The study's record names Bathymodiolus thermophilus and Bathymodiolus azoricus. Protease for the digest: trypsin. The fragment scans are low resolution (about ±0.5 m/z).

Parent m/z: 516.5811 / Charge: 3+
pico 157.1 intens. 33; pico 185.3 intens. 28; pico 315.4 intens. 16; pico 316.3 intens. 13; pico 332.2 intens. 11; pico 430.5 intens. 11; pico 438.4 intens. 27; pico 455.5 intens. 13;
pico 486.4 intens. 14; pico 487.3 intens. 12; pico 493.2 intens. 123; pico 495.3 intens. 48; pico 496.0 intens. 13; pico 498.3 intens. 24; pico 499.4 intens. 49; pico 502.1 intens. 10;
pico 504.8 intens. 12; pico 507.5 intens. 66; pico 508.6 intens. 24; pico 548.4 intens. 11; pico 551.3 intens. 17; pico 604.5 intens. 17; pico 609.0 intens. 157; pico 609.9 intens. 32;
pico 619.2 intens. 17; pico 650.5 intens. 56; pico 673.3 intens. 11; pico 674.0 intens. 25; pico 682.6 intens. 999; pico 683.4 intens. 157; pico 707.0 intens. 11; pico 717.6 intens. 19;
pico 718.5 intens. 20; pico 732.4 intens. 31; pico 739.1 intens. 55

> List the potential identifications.
  ALM[+15.9949]DELYEEYKK - 0.99

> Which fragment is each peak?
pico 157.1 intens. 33 a2; pico 185.3 intens. 28 b2; pico 315.4 intens. 16 unassigned; pico 316.3 intens. 13 unassigned; pico 332.2 intens. 11 unassigned; pico 430.5 intens. 11 unassigned; pico 438.4 intens. 27 y3; pico 455.5 intens. 13 unassigned;
pico 486.4 intens. 14 unassigned; pico 487.3 intens. 12 unassigned; pico 493.2 intens. 123 y11+++; pico 495.3 intens. 48 unassigned; pico 496.0 intens. 13 unassigned; pico 498.3 intens. 24 unassigned; pico 499.4 intens. 49 unassigned; pico 502.1 intens. 10 unassigned;
pico 504.8 intens. 12 unassigned; pico 507.5 intens. 66 unassigned; pico 508.6 intens. 24 unassigned; pico 548.4 intens. 11 unassigned; pico 551.3 intens. 17 unassigned; pico 604.5 intens. 17 unassigned; pico 609.0 intens. 157 y9++; pico 609.9 intens. 32 unassigned;
pico 619.2 intens. 17 unassigned; pico 650.5 intens. 56 unassigned; pico 673.3 intens. 11 unassigned; pico 674.0 intens. 25 unassigned; pico 682.6 intens. 999 y10++; pico 683.4 intens. 157 unassigned; pico 707.0 intens. 11 unassigned; pico 717.6 intens. 19 unassigned;
pico 718.5 intens. 20 unassigned; pico 732.4 intens. 31 unassigned; pico 739.1 intens. 55 y11++

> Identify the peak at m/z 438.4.
The peak at m/z 438.4 is y3: the last 3 residues (YKK), charge 1+.

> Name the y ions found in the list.
y3, y9, y10 and y11.

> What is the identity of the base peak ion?
The signal at m/z 682.6 corresponds to y10++, namely the last 10 residues (MDELYEEYKK), charge 2+.